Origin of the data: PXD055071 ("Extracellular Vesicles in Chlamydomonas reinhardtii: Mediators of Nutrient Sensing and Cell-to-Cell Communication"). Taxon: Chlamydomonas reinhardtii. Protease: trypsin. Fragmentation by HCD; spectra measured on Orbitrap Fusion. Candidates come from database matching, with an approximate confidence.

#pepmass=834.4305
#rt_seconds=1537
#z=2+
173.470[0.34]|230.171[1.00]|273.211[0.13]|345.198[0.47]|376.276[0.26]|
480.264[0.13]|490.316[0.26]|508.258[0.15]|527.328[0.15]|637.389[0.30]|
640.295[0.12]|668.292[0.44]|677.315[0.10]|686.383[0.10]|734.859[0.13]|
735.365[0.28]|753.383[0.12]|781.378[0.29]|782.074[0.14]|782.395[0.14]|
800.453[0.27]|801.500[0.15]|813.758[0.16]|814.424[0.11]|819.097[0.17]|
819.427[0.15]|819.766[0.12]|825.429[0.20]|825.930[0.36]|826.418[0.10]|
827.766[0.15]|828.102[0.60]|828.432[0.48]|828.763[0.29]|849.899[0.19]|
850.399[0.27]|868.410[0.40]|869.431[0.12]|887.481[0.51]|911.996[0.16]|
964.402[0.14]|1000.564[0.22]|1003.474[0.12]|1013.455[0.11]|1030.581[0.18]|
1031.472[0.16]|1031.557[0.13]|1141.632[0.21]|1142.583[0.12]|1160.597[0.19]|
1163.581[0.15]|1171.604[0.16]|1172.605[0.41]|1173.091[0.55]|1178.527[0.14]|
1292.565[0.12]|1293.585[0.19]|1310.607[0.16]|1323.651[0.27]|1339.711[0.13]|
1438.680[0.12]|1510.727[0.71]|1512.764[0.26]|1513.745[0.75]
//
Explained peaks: 376.276 y1+; 490.316 y2+; 637.389 y3+; 800.453 y4+; 887.481 y5+; 1000.564 y6+; 1160.597 y7+; 1323.651 y8+; 345.198 b1+; 508.258 b2+; 668.292 b3+; 781.378 b4+; 868.410 b5+; 1031.472 b6+; 1178.527 b7+; 1292.565 b8+; 1142.583 y7-H2O+; 850.399 b5-H2O+; 1013.455 b6-H2O+; 480.264 a2+; 640.295 a3+; 753.383 a4+; 1003.474 a6+; 825.429 precursor-H2O++; 825.930 precursor-NH3++; 230.171 intact tag
Candidate sequences:
1. [TMT6plex]-DYC[Carbamidomethyl]LSYFNK[TMT6plex] (firm)
Elemental formula: C71[13C]8H116N14[15N]2O21S; Mass error: +2.0 ppm; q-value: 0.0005; Protein's organism: Chlamydomonas reinhardtii; Measured neutral mass: 1666.846 Da